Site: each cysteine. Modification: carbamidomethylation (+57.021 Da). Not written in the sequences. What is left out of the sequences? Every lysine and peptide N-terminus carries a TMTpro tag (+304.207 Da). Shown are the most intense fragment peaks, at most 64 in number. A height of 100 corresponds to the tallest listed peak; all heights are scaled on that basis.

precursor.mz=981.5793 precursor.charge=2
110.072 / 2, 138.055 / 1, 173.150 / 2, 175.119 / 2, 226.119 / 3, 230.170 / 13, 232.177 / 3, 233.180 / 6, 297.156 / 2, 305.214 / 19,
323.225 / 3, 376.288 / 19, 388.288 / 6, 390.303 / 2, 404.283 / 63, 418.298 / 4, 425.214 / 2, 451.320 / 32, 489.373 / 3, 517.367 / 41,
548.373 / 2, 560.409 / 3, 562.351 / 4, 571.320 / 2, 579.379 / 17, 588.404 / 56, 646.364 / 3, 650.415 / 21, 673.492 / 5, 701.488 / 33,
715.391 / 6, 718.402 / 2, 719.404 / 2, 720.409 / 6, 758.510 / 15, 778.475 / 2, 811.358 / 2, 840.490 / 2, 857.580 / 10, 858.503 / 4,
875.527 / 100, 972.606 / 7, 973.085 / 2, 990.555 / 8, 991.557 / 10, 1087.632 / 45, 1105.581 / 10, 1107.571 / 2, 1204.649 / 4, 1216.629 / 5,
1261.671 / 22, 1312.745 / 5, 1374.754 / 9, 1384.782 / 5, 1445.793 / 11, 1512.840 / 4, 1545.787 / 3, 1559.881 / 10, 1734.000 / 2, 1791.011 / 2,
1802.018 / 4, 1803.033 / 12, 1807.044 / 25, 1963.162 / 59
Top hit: VIAIGVDDPQAQK
Chance of being right: 99%
PTMs: only the fixed ones | Formula: C75[13C]14H150N18[15N]4O26 | Error: -0.1 ppm | Matched intensity: 74% | Cleavages seen: 12 of 12 | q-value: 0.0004 | Protein match: inorganic diphosphatase (LOC103063228, A0A9F5N745) | Protein's organism: Python bivittatus | Residues whose order the peaks leave open: none
Fragment annotation: [(451.320, "y1"), (579.379, "y2"), (650.415, "y3"), (778.475, "y4"), (875.527, "y5"), (990.555, "y6"), (1105.581, "y7"), (1204.649, "y8"), (1261.671, "y9"), (1374.754, "y10"), (1445.793, "y11"), (404.283, "b1"), (517.367, "b2"), (588.404, "b3"), (701.488, "b4"), (758.510, "b5"), (857.580, "b6"), (972.606, "b7"), (1087.632, "b8"), (1312.745, "b10"), (562.351, "y2-NH3"), (858.503, "y5-NH3"), (376.288, "a1"), (489.373, "a2"), (560.409, "a3"), (673.492, "a4"), (226.119, "internal PQ"), (297.156, "internal PQA"), (425.214, "internal PQAQ"), (305.214, "intact tag"), (991.557, "y6 iso1")]

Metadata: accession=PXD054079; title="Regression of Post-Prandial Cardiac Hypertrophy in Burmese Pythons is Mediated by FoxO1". organism=Python bivittatus. Sample details: material: heart ventricle tissue; mixed: pooled feeding timepoints (TMT multiplex). Peptides were produced with trypsin as the protease. Mass spectrometer: Q Exactive HF-X. Charge deconvolution was applied to those fragments whose charge was readable.